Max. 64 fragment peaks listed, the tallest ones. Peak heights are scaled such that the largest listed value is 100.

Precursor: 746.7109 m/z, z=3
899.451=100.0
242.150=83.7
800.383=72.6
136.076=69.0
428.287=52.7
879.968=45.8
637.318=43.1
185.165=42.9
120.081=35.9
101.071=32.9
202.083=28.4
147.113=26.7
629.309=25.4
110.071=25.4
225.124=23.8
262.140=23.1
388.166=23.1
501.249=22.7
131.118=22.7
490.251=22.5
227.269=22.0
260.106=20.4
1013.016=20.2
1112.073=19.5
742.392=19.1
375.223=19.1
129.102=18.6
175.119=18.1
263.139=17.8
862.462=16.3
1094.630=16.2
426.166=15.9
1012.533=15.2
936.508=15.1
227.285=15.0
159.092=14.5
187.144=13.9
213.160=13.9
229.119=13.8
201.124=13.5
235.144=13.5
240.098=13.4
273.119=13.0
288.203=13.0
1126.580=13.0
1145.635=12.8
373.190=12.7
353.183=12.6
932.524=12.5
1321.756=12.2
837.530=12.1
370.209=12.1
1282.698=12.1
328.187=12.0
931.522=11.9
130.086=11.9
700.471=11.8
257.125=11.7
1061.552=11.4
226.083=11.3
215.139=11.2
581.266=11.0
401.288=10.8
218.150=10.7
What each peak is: y1 +K 147.113; y2 +D 262.140; y3 +L 375.223; y4 +D 490.251; y5 +F 637.318; y6 +Y 800.383; y7 +V 899.451; y8 +I 1012.533; y9 +N 1126.580; b2 +LQ 242.150; b3 +M 373.190; b4 +Q 501.249; b5 +Q 629.309; b6 +L 742.392; y1-H2O 129.102; y1-NH3 130.086; b2-NH3 225.124; int IV-CO 185.165; int DL-CO 201.124; int IV 213.160; int DL 229.119; int VY-CO 235.144; int QQ 257.125; int QM 260.106; int VY 263.139; int QQL 370.209; int QMQ 388.166; int YFD 426.166; immonium Q 101.071; immonium F 120.081; immonium Y 136.076
Peptide: LQMQQLQQNNIVYFDLDK, secure, 99%
Mods: none
Formula: C99H156N26O31S
Precursor mass error: -1.9 ppm
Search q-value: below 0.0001
Observed mass: 2237.111 Da

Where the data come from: Digested with trypsin. Tandem mass spectra were obtained by HCD.